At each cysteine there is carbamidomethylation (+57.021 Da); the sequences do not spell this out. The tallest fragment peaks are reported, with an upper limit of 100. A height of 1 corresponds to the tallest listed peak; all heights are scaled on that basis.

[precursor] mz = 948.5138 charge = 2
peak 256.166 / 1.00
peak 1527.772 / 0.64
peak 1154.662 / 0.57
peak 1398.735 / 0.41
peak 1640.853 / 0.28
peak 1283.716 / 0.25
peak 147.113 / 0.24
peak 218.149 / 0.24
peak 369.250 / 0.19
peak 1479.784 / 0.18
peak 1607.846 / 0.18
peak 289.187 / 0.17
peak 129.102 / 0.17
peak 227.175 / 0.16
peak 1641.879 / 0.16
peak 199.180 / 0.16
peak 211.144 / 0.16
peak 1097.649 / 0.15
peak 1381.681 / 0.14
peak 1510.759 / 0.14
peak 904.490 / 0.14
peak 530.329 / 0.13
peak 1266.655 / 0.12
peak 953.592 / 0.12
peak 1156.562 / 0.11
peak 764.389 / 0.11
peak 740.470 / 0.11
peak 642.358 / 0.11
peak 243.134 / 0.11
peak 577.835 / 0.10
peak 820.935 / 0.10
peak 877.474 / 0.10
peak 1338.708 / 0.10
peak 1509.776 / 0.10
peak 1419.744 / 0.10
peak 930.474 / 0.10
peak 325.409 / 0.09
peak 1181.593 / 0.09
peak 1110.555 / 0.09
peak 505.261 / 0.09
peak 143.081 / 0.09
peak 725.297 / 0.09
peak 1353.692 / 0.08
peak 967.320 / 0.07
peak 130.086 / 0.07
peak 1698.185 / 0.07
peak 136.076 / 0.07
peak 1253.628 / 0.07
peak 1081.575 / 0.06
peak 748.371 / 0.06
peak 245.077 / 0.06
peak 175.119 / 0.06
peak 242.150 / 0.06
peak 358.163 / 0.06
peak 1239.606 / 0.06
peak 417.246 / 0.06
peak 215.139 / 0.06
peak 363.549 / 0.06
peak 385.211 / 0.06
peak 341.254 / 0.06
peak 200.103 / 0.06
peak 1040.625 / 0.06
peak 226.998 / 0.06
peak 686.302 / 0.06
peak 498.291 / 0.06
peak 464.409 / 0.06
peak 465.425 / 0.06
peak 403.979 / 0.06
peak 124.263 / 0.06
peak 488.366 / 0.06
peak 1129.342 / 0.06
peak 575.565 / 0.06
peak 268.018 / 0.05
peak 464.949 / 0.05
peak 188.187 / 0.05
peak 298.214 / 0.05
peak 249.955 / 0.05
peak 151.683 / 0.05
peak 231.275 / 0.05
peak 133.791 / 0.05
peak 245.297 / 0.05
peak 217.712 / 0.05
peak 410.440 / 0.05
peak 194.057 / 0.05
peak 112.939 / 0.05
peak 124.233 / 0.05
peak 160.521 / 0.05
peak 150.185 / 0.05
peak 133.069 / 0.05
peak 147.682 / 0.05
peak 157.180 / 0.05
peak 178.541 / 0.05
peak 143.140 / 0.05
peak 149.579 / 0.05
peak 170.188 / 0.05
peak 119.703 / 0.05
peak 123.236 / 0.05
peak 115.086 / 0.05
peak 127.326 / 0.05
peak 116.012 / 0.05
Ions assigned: y1 at 147.113, y2 at 218.149, y3 at 289.187, y4 at 417.246, y5 at 530.329, y7 at 740.470, y9 at 953.592, y10 at 1040.625, y11 at 1097.649, y12 at 1154.662, y12(2+) at 577.835, y13 at 1283.716, y13(2+) at 642.358, y14 at 1398.735, y15 at 1527.772, y15(2+) at 764.389, y16 at 1640.853, y16(2+) at 820.935, y17(2+) at 877.474, b2 at 143.081, b3 at 256.166, b4 at 369.250, b5 at 498.291, b12 at 1156.562, b13 at 1253.628, b15 at 1479.784, b16 at 1607.846, y1-H2O at 129.102, y1-NH3 at 130.086, y15-H2O at 1509.776, y15-NH3 at 1510.759, y18-NH3(2+) at 904.490, a2 at 115.086, a4 at 341.254, internal LL-CO at 199.180, internal QA at 200.103, internal PL at 211.144, internal LE-CO at 215.139, internal LL at 227.175, internal LQ at 242.150, internal LE at 243.134, internal ED at 245.077, internal ALL at 298.214, internal LED at 358.163
Sequence: AALLEDEGGSGRPLLQAAK
Posterior probability: 0.99
Modified residues: none | Elemental formula: C81H138N24O28 | Mass error: +1.0 ppm | Explained intensity: 67% | Backbone bonds with an ion: 16 of 18 | From protein: Talin-1 (TLN1, Q9Y490) | Residues: 595-613 | Taxon: Homo sapiens | Measured neutral mass: 1895.013 Da | Order not fixed by the main ion series: G11-R12

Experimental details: Sample: Homo sapiens. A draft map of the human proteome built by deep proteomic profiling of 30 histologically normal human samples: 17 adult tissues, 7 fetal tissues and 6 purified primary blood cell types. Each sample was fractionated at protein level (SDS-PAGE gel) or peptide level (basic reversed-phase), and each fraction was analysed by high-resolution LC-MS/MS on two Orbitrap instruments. Sample conditions: clinical group: histologically normal; time: adult; material: natural killer cells; extract: SDS-PAGE gel protein fractionation; method: gel fractionation, LTQ Orbitrap Elite; fraction: 06. Fragmentation technique: HCD.